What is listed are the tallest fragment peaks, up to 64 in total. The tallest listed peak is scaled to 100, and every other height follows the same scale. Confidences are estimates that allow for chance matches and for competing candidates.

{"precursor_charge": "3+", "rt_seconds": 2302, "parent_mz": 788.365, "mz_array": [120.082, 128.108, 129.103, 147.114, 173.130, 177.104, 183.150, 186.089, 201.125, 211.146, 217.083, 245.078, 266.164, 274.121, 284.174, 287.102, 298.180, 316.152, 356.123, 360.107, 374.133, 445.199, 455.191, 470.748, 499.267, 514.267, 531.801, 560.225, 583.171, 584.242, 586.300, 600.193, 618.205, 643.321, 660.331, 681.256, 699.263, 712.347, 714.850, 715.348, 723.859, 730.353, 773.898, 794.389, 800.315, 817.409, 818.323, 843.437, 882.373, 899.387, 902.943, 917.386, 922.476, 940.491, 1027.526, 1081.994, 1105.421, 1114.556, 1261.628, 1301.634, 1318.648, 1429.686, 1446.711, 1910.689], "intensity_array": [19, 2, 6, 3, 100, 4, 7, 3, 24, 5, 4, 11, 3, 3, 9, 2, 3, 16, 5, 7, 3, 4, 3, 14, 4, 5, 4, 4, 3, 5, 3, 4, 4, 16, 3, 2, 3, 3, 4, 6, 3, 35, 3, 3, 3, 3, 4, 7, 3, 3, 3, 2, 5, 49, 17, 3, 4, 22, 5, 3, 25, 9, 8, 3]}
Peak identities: 147.114 y1+ +K; 284.174 y2+ +H; 499.267 y4+ +SQ; 586.300 y5+ +S; 643.321 y6+ +G; 730.353 y7+ +S; 843.437 y8+ +L; 940.491 y9+ +P; 470.748 y9++; 1027.526 y10+ +S; 514.267 y10++; 1114.556 y11+ +S; 1261.628 y12+ +F; 1318.648 y13+ +G; 1446.711 y14+ +Q; 723.859 y14++; 1081.994 y21++; 201.125 b2+ +SL; 316.152 b3+ +D; 445.199 b4+ +E; 560.225 b5+ +N[Deamidated]; 818.323 b8+ +GNS; 917.386 b9+ +V; 129.103 y1-H2O+; 266.164 y2-H2O+; 712.347 y7-H2O+; 922.476 y9-H2O+; 1301.634 y13-NH3+; 1429.686 y14-NH3+; 714.850 y14-H2O++; 715.348 y14-NH3++; 800.315 b8-H2O+; 899.387 b9-H2O+; 173.130 a2+; 183.150 int. PL-CO; 186.089 int. QG; 211.146 int. PL; 217.083 int. DE-CO; 245.078 int. DE; 287.102 int. N[Deamidated]GN; 298.180 int. SPL; 360.107 int. DEN[Deamidated]; 374.133 int. N[Deamidated]GNS; 120.082 immonium F
Peptide matches:
  SLDEN[Deamidated]GNSVQGFSSPLSGSSQHK (fairly confident, 90%)
Formula: C97H151N29O40
Theoretical neutral mass: 2362.0673 Da
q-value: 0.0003
Neutral mass: 2362.073 Da
Residues whose order the peaks leave open: S1-L2, G6-S8, S20-Q21

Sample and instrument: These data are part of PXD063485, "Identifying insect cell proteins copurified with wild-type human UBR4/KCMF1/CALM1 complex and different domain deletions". Biological source: Trichoplusia ni. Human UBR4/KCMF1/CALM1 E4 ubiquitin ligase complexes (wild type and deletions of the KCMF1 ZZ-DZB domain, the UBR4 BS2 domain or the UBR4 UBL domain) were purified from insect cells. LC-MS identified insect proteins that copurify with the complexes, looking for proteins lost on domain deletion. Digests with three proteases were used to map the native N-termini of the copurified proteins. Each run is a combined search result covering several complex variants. Recorded for this sample: strain: High Five cells; material: purified recombinant human UBR4/KCMF1/CALM1 complex with copurified insect proteins; extract: HisTrap affinity and size-exclusion purification. Proteins were proteolysed with trypsin. Instrument: Orbitrap Exploris 480 (fragmentation by HCD).